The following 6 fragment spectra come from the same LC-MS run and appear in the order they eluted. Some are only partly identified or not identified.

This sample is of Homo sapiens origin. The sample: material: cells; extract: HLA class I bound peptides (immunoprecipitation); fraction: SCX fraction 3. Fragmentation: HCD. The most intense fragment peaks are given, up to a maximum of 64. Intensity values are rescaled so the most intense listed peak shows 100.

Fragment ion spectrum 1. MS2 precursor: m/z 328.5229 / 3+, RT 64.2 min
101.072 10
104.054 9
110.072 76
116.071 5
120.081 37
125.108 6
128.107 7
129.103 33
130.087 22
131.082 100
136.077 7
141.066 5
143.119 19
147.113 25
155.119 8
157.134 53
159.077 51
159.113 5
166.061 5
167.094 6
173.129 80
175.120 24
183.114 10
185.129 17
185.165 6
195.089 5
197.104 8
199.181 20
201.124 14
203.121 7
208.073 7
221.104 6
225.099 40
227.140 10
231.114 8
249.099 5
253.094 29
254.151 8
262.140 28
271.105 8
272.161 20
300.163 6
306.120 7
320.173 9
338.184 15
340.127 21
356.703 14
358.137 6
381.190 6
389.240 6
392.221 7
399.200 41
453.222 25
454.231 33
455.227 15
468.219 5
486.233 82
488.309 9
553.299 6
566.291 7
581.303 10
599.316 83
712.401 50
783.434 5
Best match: LSALLSHDK (99%)
Mass error: +2.2 ppm | Cleavages seen: 7 of 8 | Source protein: Dystonin (DST, Q03001) | Position in protein: 2224-2232 | Precursor neutral mass: 982.547 Da | Order taken from the database: L1-S2
Explained peaks: 131.082 internal SA-28, 599.316 y(5), 486.233 y(4), 173.129 a(2), 110.072 immonium H, 157.134 internal AL-28, 159.077 internal SA, 712.401 y(6), 399.200 y(3), 225.099 internal SH, 129.103 y(1)-18, 253.094 internal HD, 262.140 y(2), 147.113 y(1), 130.087 y(1)-17, 340.127 internal SHD, 272.161 b(3), 185.129 internal AL, 338.184 internal LSH, 356.703 y(6)^2+, 201.124 b(2), 183.114 b(2)-18, 581.303 y(5)-18, 320.173 internal LSH-18, 254.151 b(3)-18, 197.104 internal SH-28, 392.221 y(7)^2+, 300.163 y(5)^2+, 381.190 y(3)-18, 783.434 y(7), 468.219 y(4)-18, 141.066 internal SA-18

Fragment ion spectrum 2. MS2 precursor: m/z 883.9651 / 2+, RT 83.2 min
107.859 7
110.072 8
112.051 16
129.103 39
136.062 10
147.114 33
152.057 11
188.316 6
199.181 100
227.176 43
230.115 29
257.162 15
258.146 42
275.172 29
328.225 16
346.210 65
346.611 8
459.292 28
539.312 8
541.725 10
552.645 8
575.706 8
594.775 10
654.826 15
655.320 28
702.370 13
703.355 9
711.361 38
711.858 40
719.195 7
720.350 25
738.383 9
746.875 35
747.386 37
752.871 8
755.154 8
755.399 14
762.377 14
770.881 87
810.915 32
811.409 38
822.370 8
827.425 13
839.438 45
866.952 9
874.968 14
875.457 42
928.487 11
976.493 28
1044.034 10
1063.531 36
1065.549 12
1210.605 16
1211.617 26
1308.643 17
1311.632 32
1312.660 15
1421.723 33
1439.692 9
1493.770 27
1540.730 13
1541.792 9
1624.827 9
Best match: LITQTFSHHNQ[Deamidated]LAQK (55%) or LITQTFSHHN[Deamidated]QLAQK (45%)
Source protein: Nuclear migration protein nudC (NUDC, Q9Y266) | Position in protein: 54-68 | Precursor neutral mass: 1765.916 Da
Explained peaks for the first candidate: 199.181 a(2), 770.881 y(13)^2+, 346.210 y(3), 839.438 y(7), 227.176 b(2), 258.146 y(2)-17, 875.457 prec-17^2+, 711.858 b(12)^2+ 13C, 129.103 y(1)-18, 711.361 b(12)^2+, 811.409 b(14)^2+ 13C, 1063.531 y(9), 746.875 b(13)^2+, 147.114 y(1), 1421.723 b(12), 810.915 b(14)^2+, 1311.632 y(11), 275.172 y(2), 230.115 internal TQ, 459.292 y(4), 976.493 y(8), 720.350 y(12)^2+, 1308.643 b(11), 1210.605 y(10), 328.225 b(3), 654.826 b(11)^2+, 257.162 y(2)-18, 874.968 prec-18^2+, 762.377 y(13)-17^2+, 702.370 y(6), 827.425 y(14)^2+, 1540.730 y(13), 1065.549 b(9), 928.487 b(8), 1439.692 y(12), 110.072 immonium H, 539.312 b(5)-18

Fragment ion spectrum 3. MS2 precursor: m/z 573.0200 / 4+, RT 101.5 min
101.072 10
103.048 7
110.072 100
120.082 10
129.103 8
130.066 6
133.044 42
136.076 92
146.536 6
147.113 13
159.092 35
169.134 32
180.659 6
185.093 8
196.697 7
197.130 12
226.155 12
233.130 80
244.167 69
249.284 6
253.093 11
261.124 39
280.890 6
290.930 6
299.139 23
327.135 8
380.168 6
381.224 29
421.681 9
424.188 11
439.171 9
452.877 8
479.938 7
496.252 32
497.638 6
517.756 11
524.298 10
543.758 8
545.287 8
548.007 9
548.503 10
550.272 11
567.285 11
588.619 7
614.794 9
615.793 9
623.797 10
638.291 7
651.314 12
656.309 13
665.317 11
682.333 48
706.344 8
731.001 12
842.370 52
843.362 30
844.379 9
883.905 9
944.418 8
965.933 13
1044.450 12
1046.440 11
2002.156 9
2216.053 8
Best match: VPYYINHQTQTTC[Carbamidomethyl]WDHPK isolated at M+1 (50%) or VPYYINHETQTTC[Carbamidomethyl]WDHPK (25%) or VPYYIN[Deamidated]HQTQTTC[Carbamidomethyl]WDHPK (10%)
Precursor neutral mass: 2288.051 Da (M+1 peak)
Explained peaks for the first candidate: 110.072 immonium H, 136.076 immonium Y, 233.130 internal PY-28, 244.167 y(2), 842.370 y(6), 682.333 y(5), 133.044 immonium C(cam), 261.124 internal PY, 159.092 immonium W, 169.134 a(2), 496.252 y(4), 381.224 y(3), 299.139 internal YY-28, 147.113 y(1), 226.155 y(2)-18, 1044.450 y(8), 651.314 internal PYYIN, 197.130 b(2), 550.272 b(9)-17^2+, 665.317 y(5)-17, 253.093 internal DH, 424.188 internal PYY, 101.072 immonium Q, 439.171 internal WDH, 548.007 y(17)^4+, 421.681 y(6)^2+, 327.135 internal YY, 129.103 y(1)-18, 380.168 internal NHQ

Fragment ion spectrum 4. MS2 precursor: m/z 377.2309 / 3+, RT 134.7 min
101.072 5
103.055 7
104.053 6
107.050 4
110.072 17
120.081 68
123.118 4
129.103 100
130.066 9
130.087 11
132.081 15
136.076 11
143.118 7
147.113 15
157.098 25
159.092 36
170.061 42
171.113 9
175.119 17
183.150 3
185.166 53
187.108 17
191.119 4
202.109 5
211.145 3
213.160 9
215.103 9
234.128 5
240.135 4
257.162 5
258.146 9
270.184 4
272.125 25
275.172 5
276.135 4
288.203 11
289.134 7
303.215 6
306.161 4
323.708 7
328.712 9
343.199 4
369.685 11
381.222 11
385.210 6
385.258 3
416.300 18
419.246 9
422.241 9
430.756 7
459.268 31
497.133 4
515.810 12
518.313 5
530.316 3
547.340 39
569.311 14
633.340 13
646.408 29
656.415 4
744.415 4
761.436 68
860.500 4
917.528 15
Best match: VLGVN[Deamidated]VMLRK (99%)
Mass error: +1.7 ppm | Cleavages seen: 9 of 9 | Source protein: Cellular retinoic acid-binding protein 2 (CRABP2, P29373) | Position in protein: 22-31 | Precursor neutral mass: 1128.671 Da | Order taken from the database: none
Explained peaks: 129.103 y(1)-18, 761.436 y(6), 185.166 a(2), 547.340 y(4), 459.268 y(8)^2+, 646.408 y(5), 272.125 internal GVN[Deamidated], 416.300 y(3), 917.528 y(8), 147.113 y(1), 515.810 y(9)^2+, 130.087 y(1)-17, 381.222 y(6)^2+, 213.160 b(2), 422.241 y(7)-17^2+, 323.708 y(5)^2+, 430.756 y(7)^2+, 303.215 y(2), 385.210 internal LGVN[Deamidated], 104.053 immonium M, 744.415 y(6)-17, 270.184 b(3), 860.500 y(7), 530.316 y(4)-17

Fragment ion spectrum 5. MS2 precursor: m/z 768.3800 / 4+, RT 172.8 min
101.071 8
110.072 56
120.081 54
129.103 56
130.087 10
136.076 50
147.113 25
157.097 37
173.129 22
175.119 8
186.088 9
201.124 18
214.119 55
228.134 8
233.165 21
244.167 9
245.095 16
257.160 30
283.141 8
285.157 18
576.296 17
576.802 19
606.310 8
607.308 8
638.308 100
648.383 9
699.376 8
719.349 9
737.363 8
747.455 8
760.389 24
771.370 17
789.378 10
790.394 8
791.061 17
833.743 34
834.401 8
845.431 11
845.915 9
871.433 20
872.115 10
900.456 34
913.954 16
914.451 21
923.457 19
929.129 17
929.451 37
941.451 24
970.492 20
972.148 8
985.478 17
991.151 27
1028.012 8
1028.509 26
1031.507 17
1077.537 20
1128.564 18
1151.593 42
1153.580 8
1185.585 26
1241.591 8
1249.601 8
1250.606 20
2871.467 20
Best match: VGGASSLENTVDLHISN[Deamidated]SHPLSLTSDQYK (75%) or VGGASSLEN[Deamidated]TVDLHISNSHPLSLTSDQYK (20%)
Source protein: Interferon regulatory factor 3 (IRF3, Q14653) | Position in protein: 381-409 | Precursor neutral mass: 3069.491 Da
Explained peaks for the first candidate: 129.103 a(2), 110.072 immonium H, 214.119 b(3), 136.076 immonium Y, 1151.593 y(10), 929.451 y(25)^3+, 157.097 b(2), 833.743 y(22)^3+, 900.456 y(24)^3+, 257.160 a(4), 991.151 y(28)^3+, 1185.585 y(21)^2+, 1028.509 y(18)^2+, 147.113 y(1), 941.451 y(8), 173.129 internal SL-28, 914.451 y(16)^2+, 871.433 y(23)^3+, 1250.606 b(25)-18^2+, 923.457 y(8)-18, 576.802 y(10)^2+ 13C, 1128.564 y(20)^2+, 201.124 internal SL, 285.157 b(4), 576.296 y(10)^2+, 130.087 y(1)-17, 789.378 y(14)^2+, 186.088 internal GGA, 845.915 y(15)^2+, 1241.591 y(22)-17^2+, 972.148 y(27)^3+, 101.071 immonium Q

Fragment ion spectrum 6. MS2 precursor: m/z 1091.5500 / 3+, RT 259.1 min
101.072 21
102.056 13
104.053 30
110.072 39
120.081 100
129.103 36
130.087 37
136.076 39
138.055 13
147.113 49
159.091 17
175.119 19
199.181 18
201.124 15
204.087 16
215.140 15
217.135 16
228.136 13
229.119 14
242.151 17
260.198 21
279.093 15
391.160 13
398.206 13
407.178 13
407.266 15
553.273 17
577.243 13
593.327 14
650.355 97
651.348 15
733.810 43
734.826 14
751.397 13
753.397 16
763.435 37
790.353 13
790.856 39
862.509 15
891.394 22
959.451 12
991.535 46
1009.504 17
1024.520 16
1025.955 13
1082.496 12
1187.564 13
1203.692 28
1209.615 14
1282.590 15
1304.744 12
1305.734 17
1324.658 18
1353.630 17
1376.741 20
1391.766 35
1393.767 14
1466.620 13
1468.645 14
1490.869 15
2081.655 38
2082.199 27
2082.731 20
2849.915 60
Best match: MFQSTAGSGGVQEDALMAVSTLVEVLGGEFLK isolated at M+1 (90%)
Cleavages seen: 14 of 31 | Source protein: Importin subunit beta-1 (KPNB1, Q14974) | Position in protein: 614-645 | Precursor neutral mass: 3271.628 Da (M+1 peak) | Order taken from the database: M1-Q3, S4-A15, L16-A18, L22-V23, G28-E29
Explained peaks: 120.081 immonium F, 650.355 y(6), 147.113 y(1), 991.535 y(9), 763.435 y(7), 130.087 y(1)-17, 129.103 y(1)-18, 1391.766 y(13), 104.053 immonium M, 1203.692 y(11), 101.072 immonium Q, 260.198 y(2), 407.266 y(3), 862.509 y(8), 1490.869 y(14), 593.327 y(5), 407.178 b(3), 577.243 b(5)-18, 1466.620 b(15), 391.160 internal GGEF, 102.056 immonium E, 228.136 internal LGG, 1304.744 y(12)